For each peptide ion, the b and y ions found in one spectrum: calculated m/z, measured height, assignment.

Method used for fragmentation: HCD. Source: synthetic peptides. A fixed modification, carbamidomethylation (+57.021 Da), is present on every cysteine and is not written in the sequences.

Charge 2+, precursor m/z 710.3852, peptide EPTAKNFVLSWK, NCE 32
147.113 779 y1
227.103 70 b2
328.150 60 b3
333.192 879 y2
399.187 40 b4
420.224 999 y3
511.295 90 y8(2+)
527.282 40 b5
533.308 539 y4
544.293 40 b10(2+)
546.814 80 y9(2+)
597.338 200 y10(2+)
632.377 250 y5
645.864 430 y11(2+)
779.445 290 y6
788.394 40 b7
887.462 50 b8
893.488 669 y7
1000.546 30 b9
1021.583 340 y8
1087.578 40 b10
1092.620 200 y9
1193.668 210 y10
1273.658 20 b11

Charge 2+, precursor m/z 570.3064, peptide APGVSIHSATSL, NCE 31
110.071 30 imm H
132.102 150 y1
169.097 280 b2
219.134 470 y2
226.119 190 b3
320.182 110 y3
325.187 170 b4
375.201 130 b8(2+)
391.219 20 y4
410.719 110 b9(2+)
412.219 30 b5
461.243 140 b10(2+)
478.251 110 y5
504.759 80 b11(2+)
525.303 20 b6
534.788 999 y11(2+)
615.310 190 y6
662.362 80 b7
728.394 70 y7
749.394 90 b8
815.426 290 y8
820.431 130 b9
914.494 50 y9
921.479 160 b10
971.516 420 y10
1008.511 70 b11
1068.568 60 y11

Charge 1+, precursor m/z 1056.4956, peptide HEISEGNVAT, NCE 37
267.109 999 b2
380.193 340 b3
467.225 70 b4
596.267 80 b5
653.289 90 b6
767.332 230 b7

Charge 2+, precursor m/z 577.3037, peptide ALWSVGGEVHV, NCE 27
118.086 40 y1
185.128 230 b2
255.145 340 y2
354.214 90 y3
371.208 130 b3
458.240 90 b4
485.243 200 y9(2+)
540.278 150 y5
597.299 929 y6
696.367 529 y7
783.400 999 y8
969.479 460 y9

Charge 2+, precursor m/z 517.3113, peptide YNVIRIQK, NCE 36
147.113 210 y1
275.171 20 y2
278.114 959 b2
377.182 140 b3
378.758 40 y6(2+)
388.255 60 y3
435.780 80 y7(2+)
544.357 300 y4
646.367 190 b5
657.441 889 y5
756.509 999 y6
759.451 80 b6
870.552 809 y7
887.510 140 b7

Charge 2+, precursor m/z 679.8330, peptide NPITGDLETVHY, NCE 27
182.081 20 y1
212.103 190 b2
319.140 529 y2
325.187 559 b3
418.208 80 y3
426.235 150 b4
467.219 20 y8(2+)
517.743 30 y9(2+)
519.256 150 y4
574.285 40 y10(2+)
589.296 60 b11(2+)
598.283 40 b6
622.812 370 y11(2+)
648.299 140 y5
711.367 20 b7
761.383 170 y6
840.410 20 b8
876.410 140 y7
933.431 579 y8
941.457 20 b9
1034.479 999 y9
1040.526 10 b10
1147.563 180 y10
1244.616 10 y11

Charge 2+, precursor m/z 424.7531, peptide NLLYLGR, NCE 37
175.119 370 y1
228.134 240 b2
232.140 230 y2
341.218 100 b3
345.224 350 y3
508.288 959 y4
621.372 999 y5
734.456 40 y6

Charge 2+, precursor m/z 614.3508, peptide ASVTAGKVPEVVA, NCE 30
159.076 90 b2
189.123 709 y2
258.145 80 b3
288.192 30 y3
359.193 180 b4
406.237 40 b9(2+)
430.230 100 b5
470.759 170 b10(2+)
485.782 20 y10(2+)
514.287 400 y5
520.293 250 b11(2+)
569.827 130 b12(2+)
613.356 40 y6
615.346 100 b7
714.414 559 b8
741.451 30 y7
798.472 300 y8
869.509 210 y9
940.510 779 b10
970.557 290 y10
1039.578 999 b11
1069.625 30 y11

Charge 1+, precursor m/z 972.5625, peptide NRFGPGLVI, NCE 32
271.151 999 b2
418.220 521 b3
475.241 456 b4
498.329 890 y5
555.350 521 y6
629.315 228 b6
702.419 326 y7
742.399 315 b7
841.468 966 b8